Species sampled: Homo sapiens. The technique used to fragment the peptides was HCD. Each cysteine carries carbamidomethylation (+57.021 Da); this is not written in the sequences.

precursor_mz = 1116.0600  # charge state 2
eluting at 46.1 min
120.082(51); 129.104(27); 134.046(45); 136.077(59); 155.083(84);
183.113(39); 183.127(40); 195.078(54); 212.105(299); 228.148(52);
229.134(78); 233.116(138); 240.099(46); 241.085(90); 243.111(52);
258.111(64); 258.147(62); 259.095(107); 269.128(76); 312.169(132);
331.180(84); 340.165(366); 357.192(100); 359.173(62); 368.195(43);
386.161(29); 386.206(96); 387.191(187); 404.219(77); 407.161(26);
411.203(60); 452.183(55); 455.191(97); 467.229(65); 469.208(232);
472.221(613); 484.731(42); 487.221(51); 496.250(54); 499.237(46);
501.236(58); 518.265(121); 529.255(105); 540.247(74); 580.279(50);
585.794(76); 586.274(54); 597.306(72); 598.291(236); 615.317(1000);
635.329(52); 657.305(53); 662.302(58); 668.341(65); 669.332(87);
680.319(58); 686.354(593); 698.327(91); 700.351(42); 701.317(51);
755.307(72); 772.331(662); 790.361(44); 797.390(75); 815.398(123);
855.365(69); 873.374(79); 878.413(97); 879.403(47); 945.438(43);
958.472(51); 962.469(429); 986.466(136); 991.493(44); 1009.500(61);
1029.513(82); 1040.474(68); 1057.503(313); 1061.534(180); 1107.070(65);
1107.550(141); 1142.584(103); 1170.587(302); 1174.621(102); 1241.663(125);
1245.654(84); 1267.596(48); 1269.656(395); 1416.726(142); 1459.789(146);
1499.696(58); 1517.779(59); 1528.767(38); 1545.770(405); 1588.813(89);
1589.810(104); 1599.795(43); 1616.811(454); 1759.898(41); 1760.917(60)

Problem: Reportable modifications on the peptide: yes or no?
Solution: No modification to report.

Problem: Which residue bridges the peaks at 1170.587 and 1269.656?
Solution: Measured gap 99.069 versus residue mass 99.068: a match to valine (V).

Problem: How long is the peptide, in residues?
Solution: It has 20 residues.

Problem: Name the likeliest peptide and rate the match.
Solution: RAEDNADTLALVFEAPNQEK
P(correct): 99%

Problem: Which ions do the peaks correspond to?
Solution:
m/z 120.082: immonium F
m/z 129.104: y1-H2O
m/z 212.105: int. PN
m/z 228.148: b2
m/z 240.099: int. QE-H2O
m/z 243.111: int. NQ
m/z 258.111: int. QE
m/z 258.147: y2-H2O
m/z 340.165: b3-NH3
m/z 357.192: b3
m/z 386.206: y3-H2O
m/z 387.191: y3-NH3
m/z 404.219: y3
m/z 411.203: int. APNQ
m/z 455.191: b4-NH3
m/z 469.208: int. PNQE
m/z 472.221: b4
m/z 501.236: y4-NH3
m/z 518.265: y4
m/z 529.255: b10++
m/z 585.794: b11++
m/z 597.306: y5-H2O
m/z 598.291: y5-NH3
m/z 615.317: y5
m/z 635.329: b12++
m/z 657.305: b6
m/z 668.341: y6-H2O
m/z 669.332: y6-NH3
m/z 686.354: y6
m/z 700.351: b13-NH3++
m/z 755.307: b7-NH3
m/z 772.331: b7
m/z 797.390: y7-H2O
m/z 815.398: y7
m/z 855.365: b8-H2O
m/z 873.374: b8
m/z 945.438: y8-NH3
m/z 958.472: a9
m/z 962.469: y8
m/z 986.466: b9
m/z 1029.513: a10
m/z 1040.474: b10-NH3
m/z 1057.503: b10
m/z 1061.534: y9
m/z 1107.550: prec-NH3++
m/z 1170.587: b11
m/z 1174.621: y10
m/z 1241.663: a12
m/z 1245.654: y11
m/z 1269.656: b12
m/z 1416.726: b13
m/z 1459.789: y13
m/z 1517.779: a14
m/z 1545.770: b14
m/z 1588.813: a15
m/z 1589.810: a15 isotope
m/z 1599.795: b15-NH3
m/z 1616.811: b15
m/z 1759.898: y16
m/z 1760.917: y16 isotope